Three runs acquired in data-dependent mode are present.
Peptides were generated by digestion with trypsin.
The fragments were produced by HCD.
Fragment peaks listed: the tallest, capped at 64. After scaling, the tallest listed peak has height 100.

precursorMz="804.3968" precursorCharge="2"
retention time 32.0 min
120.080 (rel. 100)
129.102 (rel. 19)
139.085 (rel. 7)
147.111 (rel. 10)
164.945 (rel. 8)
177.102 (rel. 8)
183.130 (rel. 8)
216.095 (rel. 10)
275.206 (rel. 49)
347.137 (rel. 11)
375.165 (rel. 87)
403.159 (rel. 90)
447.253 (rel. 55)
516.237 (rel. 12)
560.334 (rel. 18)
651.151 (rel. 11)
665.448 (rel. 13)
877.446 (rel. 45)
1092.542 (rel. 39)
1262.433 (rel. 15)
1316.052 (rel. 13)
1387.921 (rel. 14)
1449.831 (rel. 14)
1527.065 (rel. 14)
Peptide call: (-17.03)-QSGFLSQMWIGDKK, 99%
Modified residues: cyclisation to pyroglutamate on the N-terminus
Theoretical neutral mass: 1606.7814 Da
Share of listed intensity explained: 81%
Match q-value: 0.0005
Measured neutral mass: 1606.779 Da
Residues whose order the peaks leave open: Q1-F4, S6-Q7, M8-W9, G11-D12
Assigned peaks:
120.080	imm F
129.102	y(1)-H2O+
147.111	y(1)+
216.095	internal SQ
275.206	y(2)+
347.137	internal SQM
375.165	a(4)+
403.159	b(4)+
447.253	y(4)+
516.237	b(5)+
560.334	y(5)+
877.446	y(7)+
1092.542	y(9)+